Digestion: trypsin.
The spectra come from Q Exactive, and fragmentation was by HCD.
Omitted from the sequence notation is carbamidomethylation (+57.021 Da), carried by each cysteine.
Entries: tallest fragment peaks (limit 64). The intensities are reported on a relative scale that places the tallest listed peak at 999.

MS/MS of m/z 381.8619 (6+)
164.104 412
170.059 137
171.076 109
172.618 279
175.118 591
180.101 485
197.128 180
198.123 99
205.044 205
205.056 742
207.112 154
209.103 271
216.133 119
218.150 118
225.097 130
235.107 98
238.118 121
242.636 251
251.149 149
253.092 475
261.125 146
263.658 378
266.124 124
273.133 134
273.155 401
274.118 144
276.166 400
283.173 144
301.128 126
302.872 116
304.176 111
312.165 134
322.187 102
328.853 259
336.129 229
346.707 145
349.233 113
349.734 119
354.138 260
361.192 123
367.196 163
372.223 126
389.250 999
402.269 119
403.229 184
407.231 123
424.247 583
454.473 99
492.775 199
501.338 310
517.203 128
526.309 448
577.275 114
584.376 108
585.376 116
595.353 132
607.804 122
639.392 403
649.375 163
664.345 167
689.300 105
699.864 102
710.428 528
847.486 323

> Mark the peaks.
175.118	y1 +R
276.166	y2 +T
389.250	y3 +L
526.309	y4 +H
263.658	y4(2+)
639.392	y5 +L
710.428	y6 +A
847.486	y7 +H
424.247	y7(2+)
492.775	y8(2+) +H
328.853	y8(3+)
367.196	y9(3+) +D
607.804	y10(2+) +D
664.345	y11(2+) +L
699.864	y12(2+) +A
216.133	b2 +KS
273.155	b3 +G
372.223	b4 +V
198.123	b2-18
207.112	int(YA-28)
209.103	int(HA)
225.097	int(DH-28)
235.107	int(YA)
251.149	int(LH)
253.092	int(DH)
273.133	int(HY-28)
301.128	int(HY)
322.187	int(HAL)
336.129	int(TDH-18)
354.138	int(TDH)
517.203	int(TDHY)

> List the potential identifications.
KSGVTDHYALDDHHALHLTR
Confidence in the match: 0.99
Other candidates: n/a

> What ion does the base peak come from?
Ion y3 is the peak at m/z 389.250: the last 3 residues (LTR), charge 1+.

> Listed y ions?
y1, y2, y3, y4, y5, y6, y7, y8, y9, y10, y11 and y12.

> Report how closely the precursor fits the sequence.
That is an error of -1.0 ppm, since the calculated m/z is 381.8623.